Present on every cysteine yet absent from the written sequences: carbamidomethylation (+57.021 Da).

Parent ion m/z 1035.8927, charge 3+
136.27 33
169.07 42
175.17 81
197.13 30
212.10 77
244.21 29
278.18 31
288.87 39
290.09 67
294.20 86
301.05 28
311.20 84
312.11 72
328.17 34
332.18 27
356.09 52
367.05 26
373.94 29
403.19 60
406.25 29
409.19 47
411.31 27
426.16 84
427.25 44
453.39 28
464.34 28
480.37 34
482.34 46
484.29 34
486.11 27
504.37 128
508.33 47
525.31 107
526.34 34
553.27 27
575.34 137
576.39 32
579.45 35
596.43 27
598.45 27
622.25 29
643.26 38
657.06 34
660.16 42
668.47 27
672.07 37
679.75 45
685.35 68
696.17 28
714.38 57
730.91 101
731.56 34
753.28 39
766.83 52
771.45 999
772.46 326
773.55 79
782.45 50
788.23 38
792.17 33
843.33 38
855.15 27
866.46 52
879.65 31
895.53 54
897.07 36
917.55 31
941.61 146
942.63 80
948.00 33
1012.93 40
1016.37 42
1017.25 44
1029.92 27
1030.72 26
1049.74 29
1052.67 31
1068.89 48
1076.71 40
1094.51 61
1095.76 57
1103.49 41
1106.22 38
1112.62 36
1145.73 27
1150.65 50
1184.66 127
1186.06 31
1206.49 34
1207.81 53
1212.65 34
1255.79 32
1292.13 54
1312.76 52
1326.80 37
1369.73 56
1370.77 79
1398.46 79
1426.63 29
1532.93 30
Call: NPVDVAADLKAPVLGLYGGADQGIPVATIDR
Estimated probability: 0.99
Theoretical neutral mass: 3104.6506 Da
Mass error: +1.8 ppm
Share of listed intensity explained: 54%
Precursor neutral mass: 3104.656 Da
Order not shown by the fragments: N1-P2, A6-D8, K10-A11, P12-G15, G19-A20, D21-Q22, G23-I24, P25-V26
Annotated peaks: y(1)+ (175.17), y(2)+ (290.09), y(3)+ (403.19), y(4)+ (504.37), y(5)+ (575.34), y(7)+ (771.45), y(9)+ (941.61), y(11)+ (1184.66), y(13)+ (1312.76), y(14)+ (1369.73), y(15)+ (1532.93), y(22)++ (1106.22), y(28)++ (1398.46), b(2)+ (212.10), b(3)+ (311.20), b(4)+ (426.16), b(5)+ (525.31), b(8)+ (782.45), b(9)+ (895.53), b(11)+ (1094.51), b(15)++ (730.91), b(3)-NH3+ (294.20), b(4)-NH3+ (409.19), b(5)+ M+1 (526.34), y(5)+ M+1 (576.39), y(7)+ M+1 (772.46), y(9)+ M+1 (942.63)

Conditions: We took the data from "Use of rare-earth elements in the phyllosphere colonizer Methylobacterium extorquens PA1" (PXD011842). This sample is of Methylorubrum extorquens PA1 origin. Sample conditions: strain: PA1; material: bacterial cells. Digestion protease: trypsin. These are HCD spectra acquired on Orbitrap Fusion. MS2 resolution: low (0.5 m/z tolerance).